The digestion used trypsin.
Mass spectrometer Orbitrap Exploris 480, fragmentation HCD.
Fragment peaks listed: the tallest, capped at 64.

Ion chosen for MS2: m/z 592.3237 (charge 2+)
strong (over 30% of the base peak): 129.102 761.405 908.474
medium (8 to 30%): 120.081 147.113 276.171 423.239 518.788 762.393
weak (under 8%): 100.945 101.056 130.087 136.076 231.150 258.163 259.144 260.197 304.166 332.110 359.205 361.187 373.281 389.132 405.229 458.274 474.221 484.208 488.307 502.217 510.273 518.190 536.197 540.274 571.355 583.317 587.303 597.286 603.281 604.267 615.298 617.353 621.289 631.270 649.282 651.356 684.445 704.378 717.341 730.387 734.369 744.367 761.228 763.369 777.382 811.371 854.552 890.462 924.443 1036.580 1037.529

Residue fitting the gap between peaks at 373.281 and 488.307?
Gap: 115.026 | Match: aspartate (D) | Residue mass: 115.027

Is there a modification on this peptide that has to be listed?
No, none to report.

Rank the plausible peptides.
{"FKFGSEDLIK": "99%"}

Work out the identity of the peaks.
immonium F 120.081; y(1)-H2O 129.102; y(1)-NH3 130.087; y(1) 147.113; b(2)-H2O 258.163; b(2)-NH3 259.144; y(2) 260.197; b(2) 276.171; internal-SED 332.110; y(3) 373.281; internal-GSED 389.132; b(3)-H2O 405.229; b(3) 423.239; y(4) 488.307; y(9)++ 518.788; parent-H2O++ 583.317; y(5) 617.353; y(6) 704.378; y(7) 761.405; b(7) 811.371; y(8)-H2O 890.462; y(8) 908.474; b(8) 924.443; y(9) 1036.580; b(9) 1037.529

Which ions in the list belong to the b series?
b2, b3, b7, b8 and b9.

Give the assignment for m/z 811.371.
The peak at m/z 811.371 belongs to b(7), i.e. the first 7 residues (FKFGSED), charge 1+.